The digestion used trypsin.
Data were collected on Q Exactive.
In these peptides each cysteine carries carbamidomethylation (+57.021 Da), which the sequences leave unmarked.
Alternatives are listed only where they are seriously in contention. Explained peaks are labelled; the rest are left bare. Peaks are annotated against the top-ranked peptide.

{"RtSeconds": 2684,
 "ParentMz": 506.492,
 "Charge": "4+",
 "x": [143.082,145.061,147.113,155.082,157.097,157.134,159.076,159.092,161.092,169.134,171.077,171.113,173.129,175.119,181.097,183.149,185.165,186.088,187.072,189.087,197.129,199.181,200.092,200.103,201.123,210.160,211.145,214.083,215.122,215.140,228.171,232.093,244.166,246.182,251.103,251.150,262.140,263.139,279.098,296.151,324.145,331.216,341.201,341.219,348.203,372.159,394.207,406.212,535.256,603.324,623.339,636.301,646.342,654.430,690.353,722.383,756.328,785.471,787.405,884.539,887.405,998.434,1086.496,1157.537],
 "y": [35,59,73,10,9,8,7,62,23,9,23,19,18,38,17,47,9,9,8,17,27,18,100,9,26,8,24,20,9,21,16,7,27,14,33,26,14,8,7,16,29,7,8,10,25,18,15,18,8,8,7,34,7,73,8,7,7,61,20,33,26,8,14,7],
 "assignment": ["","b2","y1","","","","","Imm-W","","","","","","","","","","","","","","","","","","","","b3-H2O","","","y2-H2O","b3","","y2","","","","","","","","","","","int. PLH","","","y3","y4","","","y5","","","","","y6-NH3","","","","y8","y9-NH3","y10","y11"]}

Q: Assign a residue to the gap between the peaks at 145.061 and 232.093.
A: The residue matching the gap of 87.032 is serine (S), residue mass 87.032.

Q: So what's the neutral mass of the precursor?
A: That works out to 2021.939 Da: (m/z − 1.00728) × 4.

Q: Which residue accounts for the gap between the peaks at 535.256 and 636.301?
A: A difference of 101.045 is observed; it matches threonine (T), residue mass 101.048.

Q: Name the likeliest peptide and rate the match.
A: SGSTPLHWAAQGGHTECVK - 99%

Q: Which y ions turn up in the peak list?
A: y1, y2, y3, y4, y5, y8, y10 and y11.

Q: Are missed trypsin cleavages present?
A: None were missed.

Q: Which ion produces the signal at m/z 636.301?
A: The peak at m/z 636.301 is y5: the last 5 residues (TECVK), charge 1+.